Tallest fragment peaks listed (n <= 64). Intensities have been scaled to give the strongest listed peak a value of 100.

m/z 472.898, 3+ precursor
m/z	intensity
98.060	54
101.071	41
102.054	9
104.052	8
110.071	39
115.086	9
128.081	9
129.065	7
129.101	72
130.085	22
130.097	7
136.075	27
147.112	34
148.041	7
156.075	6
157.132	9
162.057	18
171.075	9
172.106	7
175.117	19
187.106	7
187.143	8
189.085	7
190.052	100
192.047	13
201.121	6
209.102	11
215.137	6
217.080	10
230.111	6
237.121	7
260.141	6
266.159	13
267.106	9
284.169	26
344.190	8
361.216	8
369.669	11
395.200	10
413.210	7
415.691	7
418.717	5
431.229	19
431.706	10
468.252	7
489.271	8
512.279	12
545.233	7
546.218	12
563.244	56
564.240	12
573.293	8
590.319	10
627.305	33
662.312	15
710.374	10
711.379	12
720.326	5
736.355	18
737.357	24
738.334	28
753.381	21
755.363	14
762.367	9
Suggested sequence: KMTSDVQDVEHK (very strong, 99%)
Share of listed intensity explained: 48%; Bonds covered: 8 of 11; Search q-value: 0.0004; Source protein: Calpain-1 catalytic subunit-like (LOC115565931, A0A671WT99); Protein positions: 519-530; Taxon: Sparus aurata; Precursor neutral mass: 1415.672 Da; Order taken from the database: K1-M2, T3-D5
Peaks accounted for:
101.071  imm. Q
102.054  imm. E
104.052  imm. M
110.071  imm. H
129.101  y1-H2O
130.085  y1-NH3
147.112  y1
260.141  b2
266.159  y2-H2O
284.169  y2
369.669  y6-NH3++
395.200  y3-H2O
413.210  y3
418.717  y7-H2O++
512.279  y4
545.233  b5-H2O
546.218  b5-NH3
563.244  b5
627.305  y5
662.312  b6
737.357  y6-H2O
738.334  y6-NH3
755.363  y6

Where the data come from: Species of origin: Sparus aurata. Recorded for this sample: material: skin mucus; treatment: repeated net-handling. The protease used was trypsin. The peptides were measured on Q Exactive.